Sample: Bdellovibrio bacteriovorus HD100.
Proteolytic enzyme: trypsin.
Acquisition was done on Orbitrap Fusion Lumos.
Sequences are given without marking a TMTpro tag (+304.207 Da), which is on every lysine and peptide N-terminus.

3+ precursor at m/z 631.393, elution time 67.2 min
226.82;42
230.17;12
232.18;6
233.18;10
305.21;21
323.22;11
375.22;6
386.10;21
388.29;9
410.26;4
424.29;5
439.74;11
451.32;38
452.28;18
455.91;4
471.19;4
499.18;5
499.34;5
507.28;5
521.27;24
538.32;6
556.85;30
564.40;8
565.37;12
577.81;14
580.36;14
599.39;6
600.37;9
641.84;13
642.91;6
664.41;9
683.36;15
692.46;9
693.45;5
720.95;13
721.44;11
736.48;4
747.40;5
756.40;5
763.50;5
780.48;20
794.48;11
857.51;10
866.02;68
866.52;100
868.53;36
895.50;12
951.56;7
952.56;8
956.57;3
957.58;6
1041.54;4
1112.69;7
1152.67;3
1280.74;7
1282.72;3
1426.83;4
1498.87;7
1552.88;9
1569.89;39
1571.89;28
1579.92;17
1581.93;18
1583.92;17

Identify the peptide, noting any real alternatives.
FLKDSIEK
ID confidence: firm

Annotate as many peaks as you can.
| m/z | ion |
|---|---|
| 451.32 | y1 |
| 580.36 | y2 |
| 693.45 | y3 |
| 780.48 | y4 |
| 895.50 | y5 |
| 664.41 | y6²⁺ |
| 720.95 | y7²⁺ |
| 452.28 | b1 |
| 565.37 | b2 |
| 499.34 | b3²⁺ |
| 1112.69 | b4 |
| 556.85 | b4²⁺ |
| 600.37 | b5²⁺ |
| 439.74 | y5-NH3²⁺ |
| 424.29 | a1 |
| 305.21 | tag ion |

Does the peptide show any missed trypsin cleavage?
1: after K3.

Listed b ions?
b1, b2, b3, b4 and b5.

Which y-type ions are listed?
y1, y2, y3, y4, y5, y6 and y7.